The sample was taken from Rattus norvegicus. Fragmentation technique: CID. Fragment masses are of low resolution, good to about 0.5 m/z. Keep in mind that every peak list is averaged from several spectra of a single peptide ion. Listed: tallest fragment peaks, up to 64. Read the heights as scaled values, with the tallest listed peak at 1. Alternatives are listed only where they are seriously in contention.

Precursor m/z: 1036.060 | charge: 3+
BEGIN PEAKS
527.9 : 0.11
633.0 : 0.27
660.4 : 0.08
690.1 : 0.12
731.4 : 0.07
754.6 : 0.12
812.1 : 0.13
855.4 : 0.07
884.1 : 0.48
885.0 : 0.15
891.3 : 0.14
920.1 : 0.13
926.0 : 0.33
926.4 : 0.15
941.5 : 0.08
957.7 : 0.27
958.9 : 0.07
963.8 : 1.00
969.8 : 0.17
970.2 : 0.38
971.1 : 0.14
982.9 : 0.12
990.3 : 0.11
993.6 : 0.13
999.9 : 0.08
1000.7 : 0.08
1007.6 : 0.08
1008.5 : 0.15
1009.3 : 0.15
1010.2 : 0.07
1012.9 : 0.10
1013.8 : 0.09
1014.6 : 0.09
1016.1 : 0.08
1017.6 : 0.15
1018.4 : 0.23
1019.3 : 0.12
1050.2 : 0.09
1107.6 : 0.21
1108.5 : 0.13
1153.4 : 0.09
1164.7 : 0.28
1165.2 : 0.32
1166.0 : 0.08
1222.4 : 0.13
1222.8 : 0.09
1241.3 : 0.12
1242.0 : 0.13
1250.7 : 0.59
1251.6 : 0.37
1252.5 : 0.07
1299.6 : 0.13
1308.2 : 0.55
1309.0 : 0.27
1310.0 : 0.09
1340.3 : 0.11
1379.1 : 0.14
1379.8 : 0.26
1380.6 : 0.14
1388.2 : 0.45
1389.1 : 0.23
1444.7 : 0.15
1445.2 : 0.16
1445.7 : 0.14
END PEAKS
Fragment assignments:
660.4 y5
731.4 y6
891.3 y7
527.9 y8++
633.0 y10++
754.6 y12++
812.1 y13++
855.4 y14++
884.1 y15++
941.5 y16++
969.8 y17++
1050.2 y18++
1107.6 y19++
1164.7 y20++
1222.4 y21++
1250.7 y22++
1308.2 y23++
1388.2 y24++
926.0 y24+++
1444.7 y25++
963.8 y25+++
1008.5 b9
1340.3 b12
990.3 b9-H2O
690.1 y11++ or b13-H2O++
Best hit: AFLC(cam)DGDNDC(cam)GDGSDENPIYC(cam)ASHTC(cam)R
Conf.: 99%
Modified residues: carbamidomethylation on C4, carbamidomethylation on C10, carbamidomethylation on C21 and carbamidomethylation on C26
Calculated mass: 3105.1593 Da
Bond coverage: 19 of 26
Protein match: Low-density lipoprotein receptor-related protein 2 (Lrp2, P98158)
Organism: Rattus norvegicus